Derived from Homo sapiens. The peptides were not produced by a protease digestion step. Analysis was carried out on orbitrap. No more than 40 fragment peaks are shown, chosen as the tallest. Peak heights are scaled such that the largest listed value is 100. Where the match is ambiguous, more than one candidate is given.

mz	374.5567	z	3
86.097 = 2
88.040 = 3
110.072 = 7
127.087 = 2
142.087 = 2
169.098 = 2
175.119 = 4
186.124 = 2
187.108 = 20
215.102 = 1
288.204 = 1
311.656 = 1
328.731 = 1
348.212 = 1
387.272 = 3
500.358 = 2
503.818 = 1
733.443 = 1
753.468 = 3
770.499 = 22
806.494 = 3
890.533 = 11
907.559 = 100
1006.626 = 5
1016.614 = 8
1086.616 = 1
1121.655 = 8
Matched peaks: {"175.119": "y1", "288.204": "y2", "387.272": "y3", "500.358": "y4", "328.731": "y5^2", "770.499": "y6", "907.559": "y7", "1006.626": "y8", "503.818": "y8^2", "215.102": "b2", "311.656": "b5^2", "753.468": "y6-17", "890.533": "y7-17", "88.040": "a1", "187.108": "a2", "1121.655": "parent", "86.097": "L/I immonium", "110.072": "H immonium"}
Leading candidate: DVHNRIVIR (confident)
Calculated monoisotopic mass: 1120.6465 Da
Mass error: +1.6 ppm
Explained intensity: 90%
Backbone bonds with an ion: 8 of 8
Species: Homo sapiens
Precursor neutral mass: 1120.648 Da
Stretches of unproven order: none